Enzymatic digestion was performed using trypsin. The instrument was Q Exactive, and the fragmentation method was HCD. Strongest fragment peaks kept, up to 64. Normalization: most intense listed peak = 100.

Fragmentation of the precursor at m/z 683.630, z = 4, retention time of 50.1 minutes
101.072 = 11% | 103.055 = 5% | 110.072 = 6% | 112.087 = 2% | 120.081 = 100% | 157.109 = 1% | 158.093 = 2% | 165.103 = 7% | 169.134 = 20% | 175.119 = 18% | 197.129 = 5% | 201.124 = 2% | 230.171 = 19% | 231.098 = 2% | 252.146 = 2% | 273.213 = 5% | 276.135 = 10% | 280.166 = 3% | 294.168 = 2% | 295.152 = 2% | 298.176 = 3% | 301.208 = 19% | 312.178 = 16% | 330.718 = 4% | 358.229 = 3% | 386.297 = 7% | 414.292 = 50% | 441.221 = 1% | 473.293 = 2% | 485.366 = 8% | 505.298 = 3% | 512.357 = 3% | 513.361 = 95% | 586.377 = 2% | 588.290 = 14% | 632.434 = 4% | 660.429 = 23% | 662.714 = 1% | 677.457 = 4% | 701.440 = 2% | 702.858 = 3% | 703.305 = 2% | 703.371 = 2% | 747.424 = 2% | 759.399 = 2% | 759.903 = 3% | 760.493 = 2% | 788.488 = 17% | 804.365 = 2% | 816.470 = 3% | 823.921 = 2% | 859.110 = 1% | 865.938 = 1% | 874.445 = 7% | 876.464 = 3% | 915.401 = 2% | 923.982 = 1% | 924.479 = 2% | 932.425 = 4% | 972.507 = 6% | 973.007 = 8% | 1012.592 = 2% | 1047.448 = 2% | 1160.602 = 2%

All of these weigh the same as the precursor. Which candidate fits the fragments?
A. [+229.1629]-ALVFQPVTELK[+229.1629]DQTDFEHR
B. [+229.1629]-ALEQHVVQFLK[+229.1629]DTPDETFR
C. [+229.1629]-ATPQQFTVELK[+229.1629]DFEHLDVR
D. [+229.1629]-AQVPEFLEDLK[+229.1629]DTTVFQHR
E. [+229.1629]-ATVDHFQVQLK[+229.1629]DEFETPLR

Best fit: A

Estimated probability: 99%
Fragment matches:
y1: 175.119
y2: 312.178
y3: 441.221
y4: 588.290
y6: 804.365
y7: 932.425
y8: 1047.448
y9²⁺: 702.858
y10²⁺: 759.399
y11²⁺: 823.921
y12²⁺: 874.445
y13²⁺: 923.982
y14²⁺: 972.507
b1: 301.208
b2: 414.292
b3: 513.361
b4: 660.429
b5: 788.488
y1-H2O: 157.109
y1-NH3: 158.093
y2-H2O: 294.168
y2-NH3: 295.152
y7-NH3: 915.401
y12-NH3²⁺: 865.938
a1: 273.213
a2: 386.297
a3: 485.366
a4: 632.434
a5: 760.493
int PV-CO: 169.134
int PV: 197.129
int VT: 201.124
int TE: 231.098
int FQ: 276.135
int PVT-H2O: 280.166
int PVT: 298.176
int K[+229.1629]D: 473.293
int LK[+229.1629]D: 586.377
int TELK[+229.1629]: 701.440
immonium Q: 101.072
immonium H: 110.072
immonium R-NH3: 112.087
immonium F: 120.081
tag ion: 230.171
y10²⁺ iso1: 759.903
y13²⁺ iso1: 924.479
y14²⁺ iso1: 973.007